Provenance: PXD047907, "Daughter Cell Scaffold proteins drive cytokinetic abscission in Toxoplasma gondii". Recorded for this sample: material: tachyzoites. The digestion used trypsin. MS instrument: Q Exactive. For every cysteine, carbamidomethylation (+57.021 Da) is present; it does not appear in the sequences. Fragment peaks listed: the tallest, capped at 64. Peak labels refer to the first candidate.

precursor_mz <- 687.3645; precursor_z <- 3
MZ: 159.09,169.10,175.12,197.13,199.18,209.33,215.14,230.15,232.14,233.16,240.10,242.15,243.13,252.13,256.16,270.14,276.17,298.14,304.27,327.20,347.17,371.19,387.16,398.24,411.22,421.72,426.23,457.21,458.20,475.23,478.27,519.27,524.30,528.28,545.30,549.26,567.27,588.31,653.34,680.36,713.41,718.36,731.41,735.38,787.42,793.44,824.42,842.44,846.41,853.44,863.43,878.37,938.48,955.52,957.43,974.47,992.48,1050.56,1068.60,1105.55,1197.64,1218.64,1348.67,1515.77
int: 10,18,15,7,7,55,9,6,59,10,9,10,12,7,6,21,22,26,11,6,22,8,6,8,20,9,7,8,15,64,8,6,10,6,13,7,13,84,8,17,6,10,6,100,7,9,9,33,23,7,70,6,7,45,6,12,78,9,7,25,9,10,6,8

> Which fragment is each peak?
* 175.12 = y1
* 232.14 = y2
* 347.17 = y3
* 475.23 = y4
* 588.31 = y5
* 735.38 = y6
* 863.43 = y7
* 992.48 = y8
* 1105.55 = y9
* 1218.64 = y10
* 1515.77 = y13
* 276.17 = b2
* 545.30 = b5
* 842.44 = b8
* 421.72 = b8^2
* 955.52 = b9
* 478.27 = b9^2
* 1068.60 = b10
* 1197.64 = b11
* 793.44 = b14^2
* 457.21 = y4-18
* 458.20 = y4-17
* 846.41 = y7-17
* 974.47 = y8-18
* 528.28 = b5-17
* 824.42 = b8-18
* 169.10 = internal PA
* 215.14 = internal EL-28
* 242.15 = internal IQ
* 243.13 = internal EL
* 252.13 = internal PAT-18
* 270.14 = internal PAT
* 298.14 = internal PAE
* 371.19 = internal LEQ
* 411.22 = internal PAEL
* 524.30 = internal PAELL
* 567.27 = internal PATPAE

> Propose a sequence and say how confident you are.
FKPATPAELLEQFIQDGR
Match confidence: 99%
Could also be: n/a

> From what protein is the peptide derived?
Stress responsive a/b barrel domain-containing protein (TGGT1_222850, A0A125YS64), residues 13 to 30.

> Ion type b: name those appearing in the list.
b2, b5, b8, b9, b10, b11 and b14.

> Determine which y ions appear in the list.
y1, y2, y3, y4, y5, y6, y7, y8, y9, y10 and y13.